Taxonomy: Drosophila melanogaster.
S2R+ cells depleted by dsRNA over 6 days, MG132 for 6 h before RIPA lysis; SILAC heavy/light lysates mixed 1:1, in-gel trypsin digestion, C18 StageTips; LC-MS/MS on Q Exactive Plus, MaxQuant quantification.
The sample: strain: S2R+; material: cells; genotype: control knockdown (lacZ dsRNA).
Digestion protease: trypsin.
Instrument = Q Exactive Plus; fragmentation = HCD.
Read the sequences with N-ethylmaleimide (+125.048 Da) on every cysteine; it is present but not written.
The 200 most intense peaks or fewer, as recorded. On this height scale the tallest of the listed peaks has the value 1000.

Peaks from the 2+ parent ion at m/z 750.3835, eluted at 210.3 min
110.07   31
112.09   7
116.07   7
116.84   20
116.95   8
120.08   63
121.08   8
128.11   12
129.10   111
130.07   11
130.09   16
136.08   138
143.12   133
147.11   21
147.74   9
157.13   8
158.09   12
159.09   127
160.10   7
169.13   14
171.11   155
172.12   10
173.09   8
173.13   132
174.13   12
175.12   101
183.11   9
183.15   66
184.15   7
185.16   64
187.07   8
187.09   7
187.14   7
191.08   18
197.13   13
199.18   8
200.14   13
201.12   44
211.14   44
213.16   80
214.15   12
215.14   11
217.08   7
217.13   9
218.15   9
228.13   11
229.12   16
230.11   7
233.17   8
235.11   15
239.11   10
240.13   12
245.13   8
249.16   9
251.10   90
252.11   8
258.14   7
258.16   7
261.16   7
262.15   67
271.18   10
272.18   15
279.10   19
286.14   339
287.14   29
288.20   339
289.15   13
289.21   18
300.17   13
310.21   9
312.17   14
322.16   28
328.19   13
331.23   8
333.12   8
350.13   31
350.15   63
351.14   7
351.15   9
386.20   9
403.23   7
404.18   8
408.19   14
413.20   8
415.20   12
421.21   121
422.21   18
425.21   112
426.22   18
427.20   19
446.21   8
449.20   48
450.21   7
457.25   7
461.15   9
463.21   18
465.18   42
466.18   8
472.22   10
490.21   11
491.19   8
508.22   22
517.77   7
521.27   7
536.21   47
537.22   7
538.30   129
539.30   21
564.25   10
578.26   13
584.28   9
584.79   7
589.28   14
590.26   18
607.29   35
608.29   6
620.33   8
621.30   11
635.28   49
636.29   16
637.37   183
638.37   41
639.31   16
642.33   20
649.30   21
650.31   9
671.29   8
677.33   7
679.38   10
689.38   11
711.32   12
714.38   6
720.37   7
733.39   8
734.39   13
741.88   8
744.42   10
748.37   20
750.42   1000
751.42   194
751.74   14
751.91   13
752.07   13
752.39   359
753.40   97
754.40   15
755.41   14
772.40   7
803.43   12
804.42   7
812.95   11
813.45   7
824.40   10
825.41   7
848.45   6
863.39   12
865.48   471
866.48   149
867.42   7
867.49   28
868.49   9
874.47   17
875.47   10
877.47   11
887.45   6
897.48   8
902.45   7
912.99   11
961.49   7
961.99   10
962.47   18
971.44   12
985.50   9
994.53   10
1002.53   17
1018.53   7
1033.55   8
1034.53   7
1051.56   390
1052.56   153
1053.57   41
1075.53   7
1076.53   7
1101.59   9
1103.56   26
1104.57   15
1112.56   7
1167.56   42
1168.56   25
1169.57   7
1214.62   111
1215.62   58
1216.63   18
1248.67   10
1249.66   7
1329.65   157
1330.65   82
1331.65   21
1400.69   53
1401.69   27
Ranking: {"VADYWLDVLYSR": "secure"}
Calculated monoisotopic mass: 1498.7456 Da
Matched intensity: 61%
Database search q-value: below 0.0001
Precursor neutral mass: 1498.752 Da
Stretches of unproven order: none
Annotation:
865.48 → y7
1051.56 → y8
752.39 → y6
286.14 → b3
637.37 → y5
1329.65 → y10
171.11 → b2
1052.56 → y8 isotope
866.48 → y7 isotope
136.08 → imm. Y
143.12 → a2
538.30 → y4
159.09 → imm. W
421.21 → a4
425.21 → y3
1214.62 → y9
175.12 → y1
753.40 → y6 isotope
251.10 → internal YS
1330.65 → y10 isotope
213.16 → internal VL
262.15 → y2
185.16 → internal VL-CO
350.15 → internal YW
1215.62 → y9 isotope
1400.69 → y11
635.28 → b5
449.20 → b4
536.21 → internal ADYW
201.12 → internal LD-CO
465.18 → internal DYW
638.37 → y5 isotope
1053.57 → y8 2nd isotope
607.29 → a5
350.13 → internal ADY
287.14 → b3 isotope
322.16 → internal YW-CO
867.49 → y7 2nd isotope
1401.69 → y11 isotope
539.30 → y4 isotope
1331.65 → y10 2nd isotope
748.37 → b6
279.10 → internal DY
422.21 → a4 isotope
962.47 → b8
1216.63 → y9 2nd isotope
426.22 → y3 isotope
229.12 → internal LD
636.29 → b5 isotope
272.18 → internal WL-CO
754.40 → y6 2nd isotope
408.19 → y3-NH3
578.26 → internal DYWL
300.17 → internal WL
734.39 → y6-H2O
328.19 → internal LDV
415.20 → internal WLD
863.39 → b7
158.09 → y1-NH3
172.12 → b2 isotope
868.49 → y7 3rd isotope
351.15 → internal YW isotope
252.11 → internal YS isotope
1033.55 → y8-H2O
187.07 → internal AD
245.13 → y2-NH3
466.18 → internal DYW isotope
258.14 → a3
517.77 → y8-NH3++
160.10 → imm. W isotope
537.22 → internal ADYW isotope
521.27 → y4-NH3
1034.53 → y8-NH3
720.37 → a6
112.09 → imm. R-NH3
450.21 → b4 isotope
351.14 → internal ADY isotope
848.45 → y7-NH3
608.29 → a5 isotope